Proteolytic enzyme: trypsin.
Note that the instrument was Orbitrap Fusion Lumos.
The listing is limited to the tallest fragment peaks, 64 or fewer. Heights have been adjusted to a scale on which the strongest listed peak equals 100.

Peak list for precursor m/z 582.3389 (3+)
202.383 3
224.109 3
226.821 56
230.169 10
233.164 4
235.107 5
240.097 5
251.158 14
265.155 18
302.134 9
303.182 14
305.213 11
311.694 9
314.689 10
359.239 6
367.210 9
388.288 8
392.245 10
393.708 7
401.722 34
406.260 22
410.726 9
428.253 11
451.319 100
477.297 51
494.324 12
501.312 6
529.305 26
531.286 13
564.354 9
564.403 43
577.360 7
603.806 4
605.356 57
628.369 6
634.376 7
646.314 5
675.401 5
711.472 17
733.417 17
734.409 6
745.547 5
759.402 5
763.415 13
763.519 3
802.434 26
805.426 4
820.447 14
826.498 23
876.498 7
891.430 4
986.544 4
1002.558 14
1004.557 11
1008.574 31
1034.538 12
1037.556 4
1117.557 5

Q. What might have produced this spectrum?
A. {"[TMTpro]-TAQQSVDFLK[TMTpro]": "confident"}

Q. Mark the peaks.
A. 451.319 (y1+ +K[TMTpro]); 564.403 (y2+ +L); 711.472 (y3+ +F); 826.498 (y4+ +D); 406.260 (b1+ +[TMTpro]-T); 477.297 (b2+ +A); 605.356 (b3+ +Q); 733.417 (b4+ +Q); 820.447 (b5+ +S); 1034.538 (b7+ +VD); 802.434 (b5-H2O+); 577.360 (a3+); 302.134 (int. SVD); 305.213 (tag ion)
Probable second peptide in the scan: [TMTpro]-SHVINMLDGDALR, charge 3, m/z 582.32; its peaks: 359.239 (y3+); 529.305 (b2+); 531.286 (y5+); 628.369 (b3+); 646.314 (y6+); 759.402 (y7+); 986.544 (b6+); 1117.557 (y10+)